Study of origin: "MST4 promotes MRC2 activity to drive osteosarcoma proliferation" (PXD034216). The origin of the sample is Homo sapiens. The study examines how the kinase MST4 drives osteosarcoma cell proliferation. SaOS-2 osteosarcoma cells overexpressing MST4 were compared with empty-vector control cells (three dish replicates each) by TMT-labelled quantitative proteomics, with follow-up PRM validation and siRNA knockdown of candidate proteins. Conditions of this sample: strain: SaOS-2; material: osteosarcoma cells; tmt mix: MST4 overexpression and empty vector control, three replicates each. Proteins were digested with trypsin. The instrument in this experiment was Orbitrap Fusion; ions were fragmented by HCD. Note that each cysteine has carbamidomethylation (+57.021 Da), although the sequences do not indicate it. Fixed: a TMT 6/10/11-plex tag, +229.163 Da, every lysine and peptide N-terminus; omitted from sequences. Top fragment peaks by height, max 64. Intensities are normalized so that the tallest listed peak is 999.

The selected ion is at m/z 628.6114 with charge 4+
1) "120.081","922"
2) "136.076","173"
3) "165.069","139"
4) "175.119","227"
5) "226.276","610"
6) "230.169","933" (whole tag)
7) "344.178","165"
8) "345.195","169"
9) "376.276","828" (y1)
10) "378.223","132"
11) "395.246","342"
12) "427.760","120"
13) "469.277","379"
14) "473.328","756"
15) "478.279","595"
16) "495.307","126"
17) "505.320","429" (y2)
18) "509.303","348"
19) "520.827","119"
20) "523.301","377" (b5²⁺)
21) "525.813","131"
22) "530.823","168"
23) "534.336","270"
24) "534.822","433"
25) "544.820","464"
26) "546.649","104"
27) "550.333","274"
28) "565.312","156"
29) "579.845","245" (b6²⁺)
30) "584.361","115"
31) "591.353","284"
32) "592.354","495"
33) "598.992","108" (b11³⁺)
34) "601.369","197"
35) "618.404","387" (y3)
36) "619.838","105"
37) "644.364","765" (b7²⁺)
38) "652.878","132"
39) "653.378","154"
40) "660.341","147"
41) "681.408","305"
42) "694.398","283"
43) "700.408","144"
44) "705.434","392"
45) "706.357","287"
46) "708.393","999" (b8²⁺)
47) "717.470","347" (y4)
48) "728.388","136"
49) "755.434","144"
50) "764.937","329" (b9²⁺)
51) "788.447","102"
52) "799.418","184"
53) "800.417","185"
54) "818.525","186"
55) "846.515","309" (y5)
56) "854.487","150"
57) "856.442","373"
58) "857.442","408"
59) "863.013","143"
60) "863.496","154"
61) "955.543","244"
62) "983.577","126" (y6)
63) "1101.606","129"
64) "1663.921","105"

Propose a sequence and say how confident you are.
{"EKAEEIEQLHEVIEK": "confident, 99%"}

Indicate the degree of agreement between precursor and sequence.
m/z calculated: 628.6123. Resulting error: -1.4 ppm.